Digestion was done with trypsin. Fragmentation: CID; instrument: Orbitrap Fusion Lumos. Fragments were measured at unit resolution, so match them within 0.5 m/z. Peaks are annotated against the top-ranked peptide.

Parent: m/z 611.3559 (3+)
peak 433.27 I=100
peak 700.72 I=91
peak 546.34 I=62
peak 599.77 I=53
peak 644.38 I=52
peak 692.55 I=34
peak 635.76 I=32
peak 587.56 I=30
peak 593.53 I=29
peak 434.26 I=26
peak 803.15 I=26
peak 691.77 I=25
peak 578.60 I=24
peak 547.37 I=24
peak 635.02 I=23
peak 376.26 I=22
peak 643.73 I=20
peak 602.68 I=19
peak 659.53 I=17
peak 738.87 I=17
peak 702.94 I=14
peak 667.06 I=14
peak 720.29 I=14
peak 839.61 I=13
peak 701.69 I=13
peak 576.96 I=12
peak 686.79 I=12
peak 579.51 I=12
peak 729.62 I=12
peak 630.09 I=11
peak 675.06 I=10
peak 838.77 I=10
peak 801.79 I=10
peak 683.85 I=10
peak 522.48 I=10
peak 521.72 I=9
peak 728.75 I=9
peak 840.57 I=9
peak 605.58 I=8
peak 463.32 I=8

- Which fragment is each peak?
  376.26 y1, 433.27 y2, 434.26 y2 isotope, 546.34 y3, 547.37 y3 isotope, 587.56 b8^2, 605.58 precursor-18^3, 643.73 b9^2, 659.53 y4, 700.72 b10^2, 803.15 y10^2

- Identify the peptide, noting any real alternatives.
  LNEQDTDK[+229.1629]LLGK[+229.1629] (secure, 99%)

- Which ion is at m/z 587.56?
  The peak at m/z 587.56 belongs to b8^2, i.e. the first 8 residues (LNEQDTDK), charge 2+.

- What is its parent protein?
  Pleckstrin homology domain-containing family A member 6 (PLEKHA6, Q9Y2H5), residues 525 to 536.

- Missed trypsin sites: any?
  No cut occurred after K8, so the count is 1.